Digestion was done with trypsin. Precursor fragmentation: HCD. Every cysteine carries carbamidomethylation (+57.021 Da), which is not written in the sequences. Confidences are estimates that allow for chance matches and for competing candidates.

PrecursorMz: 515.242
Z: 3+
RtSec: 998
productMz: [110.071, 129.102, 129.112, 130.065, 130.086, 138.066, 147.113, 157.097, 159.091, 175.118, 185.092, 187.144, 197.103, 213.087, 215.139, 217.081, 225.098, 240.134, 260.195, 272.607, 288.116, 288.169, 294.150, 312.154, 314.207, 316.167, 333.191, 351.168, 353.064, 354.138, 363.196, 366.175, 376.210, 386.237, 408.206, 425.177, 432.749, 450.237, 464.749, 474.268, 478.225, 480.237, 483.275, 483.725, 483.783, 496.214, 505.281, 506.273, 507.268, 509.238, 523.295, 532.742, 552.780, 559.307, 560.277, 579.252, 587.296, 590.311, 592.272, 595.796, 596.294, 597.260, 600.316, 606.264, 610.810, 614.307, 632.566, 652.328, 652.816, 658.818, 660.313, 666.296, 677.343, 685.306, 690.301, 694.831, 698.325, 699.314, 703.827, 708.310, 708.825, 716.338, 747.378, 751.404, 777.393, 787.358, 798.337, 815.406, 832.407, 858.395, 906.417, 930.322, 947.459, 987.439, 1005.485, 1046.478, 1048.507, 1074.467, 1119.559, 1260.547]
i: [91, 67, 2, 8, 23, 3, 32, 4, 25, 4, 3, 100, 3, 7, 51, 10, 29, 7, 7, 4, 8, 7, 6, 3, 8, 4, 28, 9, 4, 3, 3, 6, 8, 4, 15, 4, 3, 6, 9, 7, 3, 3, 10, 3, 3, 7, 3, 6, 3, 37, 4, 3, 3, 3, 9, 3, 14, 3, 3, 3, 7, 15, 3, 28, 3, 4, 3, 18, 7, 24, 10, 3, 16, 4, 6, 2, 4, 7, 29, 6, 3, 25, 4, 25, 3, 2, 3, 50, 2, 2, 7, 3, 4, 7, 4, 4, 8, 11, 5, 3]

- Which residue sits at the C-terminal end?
  Lysine, symbol K.

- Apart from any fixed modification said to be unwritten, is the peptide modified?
  The answer is yes: deamidation on Q8.

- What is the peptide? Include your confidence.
  HSEAATAQ[+0.9840]REEWK 99%

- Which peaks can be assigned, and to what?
  147.113 = y1; 333.191 = y2; 747.378 = y5; 947.459 = y7; 1048.507 = y8; 1119.559 = y9; 560.277 = y9++; 595.796 = y10++; 660.313 = y11++; 703.827 = y12++; 225.098 = b2; 354.138 = b3; 425.177 = b4; 496.214 = b5; 597.260 = b6; 606.264 = b11++; 699.314 = b12++; 129.102 = y1-H2O; 130.086 = y1-NH3; 316.167 = y2-NH3; 858.395 = y6-H2O; 694.831 = y12-H2O++; 579.252 = b6-H2O; 532.742 = b10-H2O++; 690.301 = b12-H2O++; 197.103 = a2; 509.238 = parent-H2O+++; 288.116 = internal SEA; 110.071 = imm H; 129.112 = imm R; 159.091 = imm W

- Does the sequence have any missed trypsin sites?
  1, after R9.

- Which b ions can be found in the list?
  b2, b3, b4, b5, b6, b11 and b12.

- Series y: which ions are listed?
  y1, y2, y5, y7, y8, y9, y10, y11 and y12.

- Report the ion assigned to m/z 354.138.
  The annotation at m/z 354.138 is b3, which stands for the first 3 residues (HSE), charge 1+.